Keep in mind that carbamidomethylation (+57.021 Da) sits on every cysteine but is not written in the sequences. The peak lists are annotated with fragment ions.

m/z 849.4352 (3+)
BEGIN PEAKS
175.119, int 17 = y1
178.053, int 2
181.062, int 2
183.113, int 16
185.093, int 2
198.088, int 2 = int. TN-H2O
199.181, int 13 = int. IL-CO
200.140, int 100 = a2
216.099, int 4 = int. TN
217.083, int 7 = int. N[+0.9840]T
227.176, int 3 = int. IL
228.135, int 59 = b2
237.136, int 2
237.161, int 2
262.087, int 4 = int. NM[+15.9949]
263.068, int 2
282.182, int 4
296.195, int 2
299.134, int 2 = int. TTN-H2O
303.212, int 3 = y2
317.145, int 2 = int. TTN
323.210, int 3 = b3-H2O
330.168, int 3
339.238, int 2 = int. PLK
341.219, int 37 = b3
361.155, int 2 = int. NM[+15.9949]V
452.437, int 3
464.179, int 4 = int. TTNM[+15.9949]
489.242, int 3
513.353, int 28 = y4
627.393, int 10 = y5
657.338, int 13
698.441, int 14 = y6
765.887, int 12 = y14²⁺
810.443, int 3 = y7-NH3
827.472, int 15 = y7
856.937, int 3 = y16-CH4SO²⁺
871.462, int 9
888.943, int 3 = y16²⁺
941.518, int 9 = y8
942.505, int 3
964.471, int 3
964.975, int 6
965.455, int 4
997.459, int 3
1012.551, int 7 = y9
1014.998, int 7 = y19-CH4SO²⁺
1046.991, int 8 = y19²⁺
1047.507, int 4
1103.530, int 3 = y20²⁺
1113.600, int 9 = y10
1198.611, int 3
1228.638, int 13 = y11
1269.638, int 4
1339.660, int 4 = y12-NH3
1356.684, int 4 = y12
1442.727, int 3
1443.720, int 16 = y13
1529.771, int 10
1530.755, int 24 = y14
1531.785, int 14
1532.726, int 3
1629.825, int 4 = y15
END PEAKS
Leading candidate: NILITTNM[+15.9949]VSSQN[+0.9840]TANEANPLKR (prob. 95%)
Modifications: oxidation on M8 and deamidation on N13; Formula: C105H180N32O39S; Precursor error: +1.2 ppm; Intensity explained: 78%; Protein's organism: Homo sapiens

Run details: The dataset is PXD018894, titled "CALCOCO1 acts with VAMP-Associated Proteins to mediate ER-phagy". The sample is from Homo sapiens. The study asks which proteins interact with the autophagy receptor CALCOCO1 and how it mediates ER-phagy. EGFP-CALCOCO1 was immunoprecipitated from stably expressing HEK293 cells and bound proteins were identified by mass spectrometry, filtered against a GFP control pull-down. Recorded for this sample: strain: Flp-In T-REx HEK293; material: cell lysate; genotype: stable expression of EGFP-CALCOCO1; treatment: bait: EGFP-CALCOCO1; extract: GFP immunoprecipitate. Digestion enzyme: trypsin. Precursors were fragmented using HCD; instrument: Q Exactive.